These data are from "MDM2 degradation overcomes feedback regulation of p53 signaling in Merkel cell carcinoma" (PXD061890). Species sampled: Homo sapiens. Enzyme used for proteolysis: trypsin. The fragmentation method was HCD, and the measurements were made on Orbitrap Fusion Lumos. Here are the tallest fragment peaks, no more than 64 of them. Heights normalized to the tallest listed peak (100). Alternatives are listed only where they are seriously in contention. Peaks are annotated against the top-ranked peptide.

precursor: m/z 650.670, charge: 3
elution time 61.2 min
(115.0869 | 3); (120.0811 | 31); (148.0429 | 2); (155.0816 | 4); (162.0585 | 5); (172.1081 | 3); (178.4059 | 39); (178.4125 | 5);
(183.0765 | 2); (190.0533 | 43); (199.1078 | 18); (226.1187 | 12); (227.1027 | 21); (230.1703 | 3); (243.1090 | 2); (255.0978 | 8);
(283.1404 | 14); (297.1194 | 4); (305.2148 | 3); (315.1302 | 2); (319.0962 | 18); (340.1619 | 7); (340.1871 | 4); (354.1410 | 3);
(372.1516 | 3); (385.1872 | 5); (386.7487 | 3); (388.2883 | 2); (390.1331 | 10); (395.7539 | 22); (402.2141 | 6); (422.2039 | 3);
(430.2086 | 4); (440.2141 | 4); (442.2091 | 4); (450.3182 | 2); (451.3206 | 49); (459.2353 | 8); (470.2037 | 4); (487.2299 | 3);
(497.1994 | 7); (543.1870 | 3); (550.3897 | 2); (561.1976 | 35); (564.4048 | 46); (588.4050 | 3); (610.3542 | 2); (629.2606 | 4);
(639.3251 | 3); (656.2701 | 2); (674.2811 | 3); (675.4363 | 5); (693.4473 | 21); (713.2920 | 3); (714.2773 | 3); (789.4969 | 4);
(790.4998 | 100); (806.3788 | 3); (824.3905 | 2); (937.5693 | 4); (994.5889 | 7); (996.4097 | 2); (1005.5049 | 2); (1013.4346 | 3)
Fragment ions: [(451.3206, "y1 +K(tmtpro)"), (564.4048, "y2 +L"), (693.4473, "y3 +E"), (790.4998, "y4 +P"), (395.7539, "y4^2"), (937.5693, "y5 +F"), (994.5889, "y6 +G"), (610.3542, "y8^2 +PQ"), (190.0533, "b1 +(ac)-M(ox)"), (319.0962, "b2 +E"), (390.1331, "b3 +A"), (561.1976, "b5 +NG"), (674.2811, "b6 +L"), (1013.4346, "b10"), (675.4363, "y3-18"), (386.7487, "y4-18^2"), (255.0978, "b2-64"), (497.1994, "b5-64"), (543.1870, "b5-18"), (656.2701, "b6-18"), (713.2920, "b7-18"), (714.2773, "b7-17"), (996.4097, "b10-17"), (162.0585, "a1"), (155.0816, "internal-GP"), (199.1078, "internal-PE-28"), (226.1187, "internal-PQ"), (227.1027, "internal-PE"), (243.1090, "internal-ANG"), (283.1404, "internal-GPQ"), (297.1194, "internal-EAN-18"), (315.1302, "internal-EAN"), (340.1619, "internal-GPQG"), (340.1871, "internal-PEL"), (372.1516, "internal-EANG"), (430.2086, "internal-PQGF"), (120.0811, "immonium F"), (305.2148, "cleaved tag")]
Best match: (ac)-M(ox)EANGLGPQGFPELK(tmtpro) [99%]
Mods: acetylation on the N-terminus, oxidation on M1 and a TMTpro tag on K15; Formula: C80[13C]7H137N19[15N]2O27S; Matched intensity: 81%; Cleavages seen: 12 of 14; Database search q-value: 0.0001; From protein: Uroporphyrinogen decarboxylase (UROD, P06132); Location: 1-15; Order not fixed by the main ion series: N4-G5, P8-Q9